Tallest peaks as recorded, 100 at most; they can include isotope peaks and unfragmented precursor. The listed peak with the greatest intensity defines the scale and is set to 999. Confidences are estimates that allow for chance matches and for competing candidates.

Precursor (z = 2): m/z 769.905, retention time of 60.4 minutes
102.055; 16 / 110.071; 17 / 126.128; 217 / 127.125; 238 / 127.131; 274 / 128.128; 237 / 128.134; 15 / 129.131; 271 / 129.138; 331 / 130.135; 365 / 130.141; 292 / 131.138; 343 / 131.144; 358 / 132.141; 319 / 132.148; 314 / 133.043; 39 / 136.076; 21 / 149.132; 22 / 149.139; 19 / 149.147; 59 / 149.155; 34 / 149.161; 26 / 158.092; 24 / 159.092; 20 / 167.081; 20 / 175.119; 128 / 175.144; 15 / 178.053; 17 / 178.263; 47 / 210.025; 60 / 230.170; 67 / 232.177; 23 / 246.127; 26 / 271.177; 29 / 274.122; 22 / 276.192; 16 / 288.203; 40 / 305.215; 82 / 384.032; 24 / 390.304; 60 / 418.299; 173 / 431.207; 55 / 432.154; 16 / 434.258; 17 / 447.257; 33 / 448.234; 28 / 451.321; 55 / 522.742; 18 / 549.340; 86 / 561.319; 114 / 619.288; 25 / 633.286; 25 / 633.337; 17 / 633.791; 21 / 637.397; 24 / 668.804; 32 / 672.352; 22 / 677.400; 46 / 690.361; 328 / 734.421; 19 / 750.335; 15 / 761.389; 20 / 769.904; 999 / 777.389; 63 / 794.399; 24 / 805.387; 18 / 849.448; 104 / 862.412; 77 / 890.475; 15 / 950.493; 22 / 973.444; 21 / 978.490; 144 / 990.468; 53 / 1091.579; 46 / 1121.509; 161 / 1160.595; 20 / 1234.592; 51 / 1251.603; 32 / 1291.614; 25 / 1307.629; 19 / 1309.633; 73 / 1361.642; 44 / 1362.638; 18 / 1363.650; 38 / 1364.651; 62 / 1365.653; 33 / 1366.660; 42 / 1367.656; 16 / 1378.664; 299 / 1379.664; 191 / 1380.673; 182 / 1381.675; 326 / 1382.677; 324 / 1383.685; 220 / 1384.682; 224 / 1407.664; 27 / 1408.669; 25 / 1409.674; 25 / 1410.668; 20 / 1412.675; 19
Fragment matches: E immonium = 102.055, tag reporter = 126.128, tag reporter = 127.125, tag reporter = 127.131, tag reporter = 128.128, tag reporter = 128.134, tag reporter = 129.131, tag reporter = 129.138, tag reporter = 130.135, tag reporter = 130.141, tag reporter = 131.138, tag reporter = 131.144, tag reporter = 132.141, tag reporter = 132.148, C(cam) immonium = 133.043, y1-17 = 158.092, y1 = 175.119, int(IC[+57.0215]-28) = 246.127, y2-17 = 271.177, int(IC[+57.0215]) = 274.122, y2 = 288.203, cleaved tag = 305.215, a1 = 390.304, b1 = 418.299, y3-17 = 431.207, int(MQGD) = 432.154, y3 = 448.234, b2 = 549.340, y4 = 561.319, y5-18 = 672.352, b3 = 677.400, y5 = 690.361, b4 = 734.421, p-17(2+) = 761.389, p(2+) = 769.904, y6 = 805.387, b5 = 849.448, y7 = 862.412, a6 = 950.493, y8-17 = 973.444, b6 = 978.490, y8 = 990.468, b7 = 1091.579, y9 = 1121.509, b8 = 1251.603
Putative IDs:
#1 [+304.2071]-LMQGDEIC[+57.0215]LR, very strong, 99%
Matched intensity: 67%; Cleavages seen: 9 of 9; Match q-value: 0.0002; Protein's organism: Mus musculus; Precursor neutral mass: 1537.795 Da

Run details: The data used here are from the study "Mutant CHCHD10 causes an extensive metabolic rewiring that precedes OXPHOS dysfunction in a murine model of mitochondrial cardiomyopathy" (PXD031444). Organism: Mus musculus. For digestion, trypsin was used. Mass spectrometer: Orbitrap Fusion Lumos. Fragmentation method: HCD.